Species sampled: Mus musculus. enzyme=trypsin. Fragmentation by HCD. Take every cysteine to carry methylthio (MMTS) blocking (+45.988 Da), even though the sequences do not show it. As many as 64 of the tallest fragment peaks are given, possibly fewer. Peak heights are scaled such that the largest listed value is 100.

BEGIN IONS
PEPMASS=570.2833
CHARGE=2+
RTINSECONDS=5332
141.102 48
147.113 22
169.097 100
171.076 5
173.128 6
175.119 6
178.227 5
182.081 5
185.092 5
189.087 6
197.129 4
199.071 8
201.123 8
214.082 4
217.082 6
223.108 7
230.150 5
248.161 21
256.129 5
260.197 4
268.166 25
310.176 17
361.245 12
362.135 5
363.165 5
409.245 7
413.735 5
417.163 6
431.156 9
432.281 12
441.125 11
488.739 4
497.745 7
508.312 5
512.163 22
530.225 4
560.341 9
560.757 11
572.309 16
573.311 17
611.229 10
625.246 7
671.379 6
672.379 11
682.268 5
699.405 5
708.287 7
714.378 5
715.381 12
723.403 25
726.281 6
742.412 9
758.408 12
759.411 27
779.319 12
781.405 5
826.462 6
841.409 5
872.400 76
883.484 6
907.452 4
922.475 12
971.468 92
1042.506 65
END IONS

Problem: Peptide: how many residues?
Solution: The peptide is 10 residues long.

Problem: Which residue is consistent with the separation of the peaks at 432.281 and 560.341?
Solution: The difference is 128.060, which corresponds to glutamine (Q), residue mass 128.059.

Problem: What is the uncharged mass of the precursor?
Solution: It comes to 1138.552 Da, via (m/z − 1.00728) × 2.

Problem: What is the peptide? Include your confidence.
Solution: PAVCYQAITK
Conf.: very high

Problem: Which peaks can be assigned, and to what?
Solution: b2 at 169.10; y8 at 971.47; y7 at 872.40; y9 at 1042.51; a2 at 141.10; b3 at 268.17; y6 at 723.40; y1 at 147.11; int(CYQA) at 512.16; y2 at 248.16; b7 at 779.32; y4 at 432.28; y3 at 361.25; int(CYQ) at 441.13; y5 at 560.34; b6 at 708.29; b4 at 417.16; int(YQA) at 363.17; y2-H2O at 230.15